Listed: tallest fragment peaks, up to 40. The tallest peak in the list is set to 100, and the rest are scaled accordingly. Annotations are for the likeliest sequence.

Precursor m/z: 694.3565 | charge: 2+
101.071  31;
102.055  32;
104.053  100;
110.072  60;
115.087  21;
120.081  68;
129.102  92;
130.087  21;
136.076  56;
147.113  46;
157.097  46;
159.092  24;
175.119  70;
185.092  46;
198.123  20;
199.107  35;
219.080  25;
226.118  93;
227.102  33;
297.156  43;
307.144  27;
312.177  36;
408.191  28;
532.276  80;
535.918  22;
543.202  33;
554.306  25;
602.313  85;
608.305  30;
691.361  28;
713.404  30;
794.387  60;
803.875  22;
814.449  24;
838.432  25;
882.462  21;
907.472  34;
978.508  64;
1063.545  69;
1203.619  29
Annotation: 147.113: y1 | 307.144: y2 | 408.191: y3 | 608.305: y5 | 794.387: y6 | 907.472: y7 | 978.508: y8 | 1203.619: y10 | 602.313: y10++ | 185.092: b2 | 129.102: y1-H2O | 130.087: y1-NH3 | 157.097: a2 | 297.156: int PQA | 101.071: Imm-Q | 159.092: Imm-W
Putative peptide: PSPQAIWSITC[Carbamidomethyl]K - 0.99
Mods: carbamidomethylation on C11; Calculated mass: 1386.6966 Da; Mass error: +1.4 ppm; Source protein: Tectonin beta-propeller repeat-containing protein 1 (TECPR1, Q7Z6L1); Position in protein: 726-737; Measured neutral mass: 1386.698 Da

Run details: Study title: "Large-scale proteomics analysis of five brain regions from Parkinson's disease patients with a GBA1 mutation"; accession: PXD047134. organism=Homo sapiens. The sample: material: brain tissue; clinical group: idiopathic Parkinson's disease. Digestion of the proteins employed trypsin. Instrument: Q Exactive HF; fragmentation: HCD.